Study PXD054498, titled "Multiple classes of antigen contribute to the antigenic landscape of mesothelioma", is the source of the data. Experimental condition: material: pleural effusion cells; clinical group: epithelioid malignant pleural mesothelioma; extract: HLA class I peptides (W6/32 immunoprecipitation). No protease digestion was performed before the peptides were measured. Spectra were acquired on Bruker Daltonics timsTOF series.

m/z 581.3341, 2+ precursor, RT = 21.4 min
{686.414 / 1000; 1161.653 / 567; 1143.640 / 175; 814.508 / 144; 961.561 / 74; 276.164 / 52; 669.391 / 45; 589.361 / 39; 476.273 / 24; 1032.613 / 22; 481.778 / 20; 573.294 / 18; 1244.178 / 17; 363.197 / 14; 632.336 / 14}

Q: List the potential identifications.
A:
1. EAFKPILSTR: 99%

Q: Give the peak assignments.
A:
276.164: y2+
363.197: y3+
476.273: y4+
589.361: y5+
686.414: y6+
814.508: y7+
961.561: y8+
1032.613: y9+
573.294: b5+
669.391: y6-NH3+
1161.653: precursor+

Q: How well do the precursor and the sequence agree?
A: Compared with the calculated m/z (581.3350), the error amounts to -1.5 ppm.

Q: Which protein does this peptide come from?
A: Proteasome assembly chaperone 1 (PSMG1, O95456), residues 248 to 257.

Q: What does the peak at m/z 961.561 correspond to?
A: The peak at m/z 961.561 belongs to y8+, i.e. the last 8 residues (FKPILSTR), charge 1+.

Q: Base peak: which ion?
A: The ion observed at m/z 686.414 is y6+. It represents the last 6 residues (PILSTR), charge 1+.